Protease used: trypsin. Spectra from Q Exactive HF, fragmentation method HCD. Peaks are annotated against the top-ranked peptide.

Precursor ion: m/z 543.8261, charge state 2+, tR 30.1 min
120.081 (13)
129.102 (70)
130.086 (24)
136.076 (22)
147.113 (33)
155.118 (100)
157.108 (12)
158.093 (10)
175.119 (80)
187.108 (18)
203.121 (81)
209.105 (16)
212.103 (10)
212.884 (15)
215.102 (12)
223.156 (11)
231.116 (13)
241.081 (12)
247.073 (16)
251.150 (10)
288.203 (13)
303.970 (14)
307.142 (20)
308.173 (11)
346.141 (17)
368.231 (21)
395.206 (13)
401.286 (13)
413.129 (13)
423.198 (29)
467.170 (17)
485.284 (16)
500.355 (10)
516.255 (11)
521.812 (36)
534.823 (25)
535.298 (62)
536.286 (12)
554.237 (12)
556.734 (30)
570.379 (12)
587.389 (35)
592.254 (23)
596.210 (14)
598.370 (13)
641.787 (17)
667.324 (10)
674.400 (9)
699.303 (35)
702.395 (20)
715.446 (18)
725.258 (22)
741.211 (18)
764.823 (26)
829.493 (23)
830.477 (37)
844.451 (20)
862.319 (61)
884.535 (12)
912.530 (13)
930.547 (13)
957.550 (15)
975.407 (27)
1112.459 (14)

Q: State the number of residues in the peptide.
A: Number of residues: 9.

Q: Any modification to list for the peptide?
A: No, none to report.

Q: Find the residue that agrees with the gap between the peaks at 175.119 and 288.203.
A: With a residue mass of 113.084, leucine or isoleucine (L/I) matches the gap of 113.084.

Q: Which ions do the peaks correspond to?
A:
- 175.119: y1 +R
- 288.203: y2 +I
- 829.493: y7
- 930.547: y8 +T
- 702.395: b6
- 912.530: b8 +PI
- 157.108: y1-H2O
- 158.093: y1-NH3
- 368.231: y3-NH3
- 674.400: a6
- 884.535: a8
- 534.823: precursor-H2O^2
- 136.076: imm Y

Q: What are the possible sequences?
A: RTPAYIPIR (high, 99%)

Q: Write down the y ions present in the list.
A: y1, y2, y7 and y8.